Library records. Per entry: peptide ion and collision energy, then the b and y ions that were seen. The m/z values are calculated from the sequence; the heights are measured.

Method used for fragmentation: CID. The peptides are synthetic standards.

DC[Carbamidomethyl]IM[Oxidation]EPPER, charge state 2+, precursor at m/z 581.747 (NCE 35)
175.119; 5 y1+,
276.065; 16 b2+,
387.676; 1 y6++,
389.149; 14 b3+,
401.214; 7 y3+,
444.218; 14 y7++,
498.267; 100 y4+,
524.234; 7 y8++,
536.184; 26 b4+,
627.310; 36 y5+,
665.227; 58 b5+,
762.280; 4 b6+,
774.345; 47 y6+,
859.332; 1 b7+,
887.429; 30 y7+,
988.375; 19 b8+

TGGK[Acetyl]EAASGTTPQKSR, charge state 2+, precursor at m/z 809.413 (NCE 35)
262.151; 7 y2+,
386.203; 9 b4+,
390.246; 5 y3+,
437.741; 1 y8++,
481.257; 2 y9++,
515.246; 7 b5+,
518.305; 1 y4+,
550.765; 2 b12++,
552.294; 3 y11++,
586.283; 7 b6+,
615.357; 100 y5+,
616.815; 27 y12++,
657.320; 8 b7+,
701.868; 7 y13++,
716.405; 32 y6+,
730.379; 28 y14++,
744.352; 5 b8+,
758.889; 11 y15++,
801.374; 4 b9+,
817.453; 9 y7+,
874.474; 56 y8+,
902.421; 3 b10+,
961.506; 82 y9+,
1003.469; 6 b11+,
1032.543; 62 y10+,
1103.580; 47 y11+,
1228.580; 1 b13+,
1232.623; 24 y12+,
1356.675; 2 b14+,
1443.707; 3 b15+

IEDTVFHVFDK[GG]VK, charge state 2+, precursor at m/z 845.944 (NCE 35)
243.134; 2 b2+,
358.161; 9 b3+,
425.245; 2 y6++,
459.209; 7 b4+,
471.240; 1 b8++,
488.319; 65 y3+,
493.775; 6 y7++,
544.774; 1 b9++,
558.277; 9 b5+,
567.309; 11 y8++,
602.288; 3 b10++,
603.346; 16 y4+,
616.843; 5 y9++,
667.367; 26 y10++,
705.345; 7 b6+,
723.357; 9 b11++,
724.880; 60 y11++,
750.414; 70 y5+,
772.891; 19 b12++,
789.402; 41 y12++,
849.483; 4 y6+,
941.473; 39 b8+,
986.542; 79 y7+,
1088.541; 16 b9+,
1133.610; 100 y8+,
1203.568; 55 b10+,
1232.679; 12 y9+,
1333.726; 2 y10+,
1445.706; 7 b11+,
1448.753; 5 y11+,
1544.774; 16 b12+

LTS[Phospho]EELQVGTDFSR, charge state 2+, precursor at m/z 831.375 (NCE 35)
262.151; 2 y2+,
382.137; 2 b3+,
409.219; 9 y3+,
455.225; 2 y8++,
511.180; 1 b4+,
511.767; 3 y9++,
524.246; 22 y4+,
576.288; 2 y10++,
625.294; 16 y5+,
640.223; 7 b5+,
682.315; 95 y6+,
724.309; 2 y12++,
753.307; 14 b6+,
774.833; 7 y13++,
781.384; 100 y7+,
881.365; 8 b7+,
909.442; 31 y8+,
980.434; 16 b8+,
1022.527; 24 y9+,
1037.455; 5 b9+,
1138.503; 2 b10+,
1151.569; 8 y10+,
1253.530; 3 b11+,
1280.612; 3 y11+,
1400.598; 1 b12+,
1487.630; 1 b13+

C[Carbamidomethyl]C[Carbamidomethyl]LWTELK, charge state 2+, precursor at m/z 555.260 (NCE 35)
260.197; 28 y2+,
321.069; 42 b2+,
389.239; 13 y3+,
434.153; 43 b3+,
475.244; 5 y7++,
490.287; 60 y4+,
620.232; 13 b4+,
676.366; 93 y5+,
721.280; 5 b5+,
789.451; 100 y6+,
850.322; 17 b6+,
949.481; 5 y7+,
963.406; 12 b7+

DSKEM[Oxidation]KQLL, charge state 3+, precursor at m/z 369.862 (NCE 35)
132.102; 32 y1+,
203.066; 15 b2+,
230.606; 2 b4++,
245.186; 6 y2+,
251.173; 3 y4++,
304.123; 10 b5++,
324.691; 5 y5++,
331.161; 25 b3+,
389.212; 6 y6++,
432.200; 8 b7++,
453.260; 83 y7++,
460.204; 4 b4+,
488.742; 100 b8++,
496.776; 49 y8++,
501.340; 50 y4+,
607.239; 9 b5+,
735.334; 1 b6+

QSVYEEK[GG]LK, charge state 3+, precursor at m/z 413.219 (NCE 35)
147.113; 27 y1+,
216.098; 6 b2+,
251.671; 24 y3++,
260.197; 84 y2+,
315.166; 7 b3+,
316.192; 20 y4++,
380.714; 25 y5++,
462.245; 100 y6++,
478.230; 21 b4+,
489.730; 14 b7++,
502.335; 89 y3+,
511.779; 30 y7++,
546.272; 10 b8++,
555.295; 9 y8++,
607.272; 14 b5+,
631.377; 52 y4+,
736.315; 10 b6+,
760.420; 9 y5+,
923.483; 2 y6+

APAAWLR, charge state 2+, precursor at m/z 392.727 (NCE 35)
169.097; 15 b2+,
175.119; 3 y1+,
240.134; 8 b3+,
288.203; 5 y2+,
308.682; 3 y5++,
311.171; 9 b4+,
357.208; 100 y6++,
474.282; 19 y3+,
497.251; 3 b5+,
545.319; 20 y4+,
610.335; 2 b6+,
616.357; 43 y5+,
713.409; 3 y6+

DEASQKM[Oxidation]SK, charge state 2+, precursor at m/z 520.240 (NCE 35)
147.113; 4 y1+,
234.145; 4 y2+,
245.077; 25 b2+,
316.114; 11 b3+,
319.171; 2 y5++,
362.687; 5 y6++,
381.180; 7 y3+,
398.205; 100 y7++,
403.146; 5 b4+,
403.671; 2 b7++,
447.187; 7 b8++,
462.726; 75 y8++,
509.275; 21 y4+,
637.334; 9 y5+,
659.299; 2 b6+,
724.366; 25 y6+,
795.403; 26 y7+,
806.335; 4 b7+,
893.367; 16 b8+